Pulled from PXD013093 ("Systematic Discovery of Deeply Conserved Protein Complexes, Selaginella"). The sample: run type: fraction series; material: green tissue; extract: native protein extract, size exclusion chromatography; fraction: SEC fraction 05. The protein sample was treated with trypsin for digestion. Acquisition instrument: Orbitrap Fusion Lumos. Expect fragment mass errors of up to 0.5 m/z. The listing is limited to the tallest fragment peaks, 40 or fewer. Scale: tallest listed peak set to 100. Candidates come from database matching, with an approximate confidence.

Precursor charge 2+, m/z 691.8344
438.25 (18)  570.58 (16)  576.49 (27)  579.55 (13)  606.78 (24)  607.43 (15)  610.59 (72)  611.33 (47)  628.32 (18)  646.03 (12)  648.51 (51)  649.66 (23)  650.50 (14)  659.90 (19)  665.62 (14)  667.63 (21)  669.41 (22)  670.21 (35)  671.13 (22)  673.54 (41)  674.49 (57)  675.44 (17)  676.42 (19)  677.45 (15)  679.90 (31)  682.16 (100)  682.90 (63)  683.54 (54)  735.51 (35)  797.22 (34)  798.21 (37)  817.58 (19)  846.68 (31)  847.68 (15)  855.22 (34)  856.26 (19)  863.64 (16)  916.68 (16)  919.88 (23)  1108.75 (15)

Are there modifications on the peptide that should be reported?
Yep: oxidation on M5.

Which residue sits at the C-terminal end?
Lysine [K].

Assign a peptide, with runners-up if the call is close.
GLSDM[Oxidation]QSPLYQK - 0.99

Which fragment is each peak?
y3 438.25
y5 648.51
y5 isotope 649.66
p-H2O++ 682.90
y6 735.51
y7 863.64
b10 1108.75

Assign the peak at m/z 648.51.
The ion observed at m/z 648.51 is y5. It represents the last 5 residues (PLYQK), charge 1+.

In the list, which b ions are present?
b10.